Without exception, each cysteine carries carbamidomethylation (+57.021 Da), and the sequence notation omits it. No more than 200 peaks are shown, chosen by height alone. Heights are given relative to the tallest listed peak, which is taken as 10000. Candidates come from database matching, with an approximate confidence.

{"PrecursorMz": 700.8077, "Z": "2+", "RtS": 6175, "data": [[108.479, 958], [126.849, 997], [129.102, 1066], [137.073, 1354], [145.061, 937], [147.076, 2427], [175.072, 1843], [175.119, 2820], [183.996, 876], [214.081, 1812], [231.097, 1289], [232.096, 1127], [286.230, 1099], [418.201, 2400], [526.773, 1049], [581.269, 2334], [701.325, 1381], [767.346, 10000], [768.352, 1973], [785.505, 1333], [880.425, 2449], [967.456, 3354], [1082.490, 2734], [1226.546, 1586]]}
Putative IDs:
- SSGSDSIWYGADR | 99%
Chemical formula: C59H85N17O23
Precursor mass error: +0.3 ppm
Explained intensity: 77%
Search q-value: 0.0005
Precursor neutral mass: 1399.601 Da
Marked peaks: y1 (175.12), y4 (418.20), y5 (581.27), y6 (767.35), y7 (880.43), y8 (967.46), y9 (1082.49), y11 (1226.55), b2 (175.07), b3 (232.10), b3-H2O (214.08), a2 (147.08), internal SG (145.06), y6 iso1 (768.35)

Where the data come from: Origin (species): Physcomitrium patens. Sample details: material: protonema; treatment: high light; time: 1 h; mixed genotypes: wild type background (plastid roGFP2 sensor line) and gr1 knockout. Digestion protease: trypsin. Mass spectrometer: Q Exactive. Fragmentation method: HCD.